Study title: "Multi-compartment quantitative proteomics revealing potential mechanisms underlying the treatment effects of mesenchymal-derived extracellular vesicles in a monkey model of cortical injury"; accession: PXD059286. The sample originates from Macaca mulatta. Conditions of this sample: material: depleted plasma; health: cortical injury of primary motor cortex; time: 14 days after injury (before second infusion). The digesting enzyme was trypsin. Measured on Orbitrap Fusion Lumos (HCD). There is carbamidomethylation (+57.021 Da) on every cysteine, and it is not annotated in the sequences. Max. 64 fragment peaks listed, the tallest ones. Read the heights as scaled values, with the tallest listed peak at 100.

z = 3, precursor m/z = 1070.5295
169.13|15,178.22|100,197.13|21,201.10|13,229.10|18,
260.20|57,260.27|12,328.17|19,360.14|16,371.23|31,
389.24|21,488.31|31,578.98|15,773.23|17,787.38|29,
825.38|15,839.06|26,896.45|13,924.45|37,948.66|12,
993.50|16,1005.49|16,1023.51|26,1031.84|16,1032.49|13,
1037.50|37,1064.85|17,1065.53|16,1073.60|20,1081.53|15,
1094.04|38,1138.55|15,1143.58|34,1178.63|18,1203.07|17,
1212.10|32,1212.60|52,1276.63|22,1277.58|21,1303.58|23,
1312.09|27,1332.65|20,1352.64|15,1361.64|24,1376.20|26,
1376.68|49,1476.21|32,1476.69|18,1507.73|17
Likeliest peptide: VPMMSLQHVTTPYFRDEELSCTVVELK
Match confidence: strong
Also possible: none found
Modified residues: only the fixed ones
Molecular formula: C141H225N35O44S3
Calculated monoisotopic mass: 3208.5607 Da
Mass error: +1.9 ppm
Matched intensity: 60%
Bonds covered: 12 of 26
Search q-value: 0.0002
Peak labels:
169.13|15 [a2],178.22|100 [none],197.13|21 [b2],201.10|13 [internal PM-CO],229.10|18 [internal PM],
260.20|57 [y2],260.27|12 [none],328.17|19 [b3],360.14|16 [internal PMM],371.23|31 [y3-H2O],
389.24|21 [y3],488.31|31 [y4],578.98|15 [none],773.23|17 [none],787.38|29 [b7],
825.38|15 [none],839.06|26 [none],896.45|13 [a8],924.45|37 [b8],948.66|12 [none],
993.50|16 [none],1005.49|16 [b9-H2O],1023.51|26 [b9],1031.84|16 [none],1032.49|13 [none],
1037.50|37 [y26+++],1064.85|17 [p-NH3+++],1065.53|16 [none],1073.60|20 [none],1081.53|15 [none],
1094.04|38 [y18++],1138.55|15 [none],1143.58|34 [y19++],1178.63|18 [none],1203.07|17 [y20-H2O++],
1212.10|32 [y20++],1212.60|52 [y20++ isotope],1276.63|22 [none],1277.58|21 [none],1303.58|23 [b22-NH3++],
1312.09|27 [b22++],1332.65|20 [y22++],1352.64|15 [b23-H2O++],1361.64|24 [b23++],1376.20|26 [y23++],
1376.68|49 [none],1476.21|32 [none],1476.69|18 [none],1507.73|17 [none]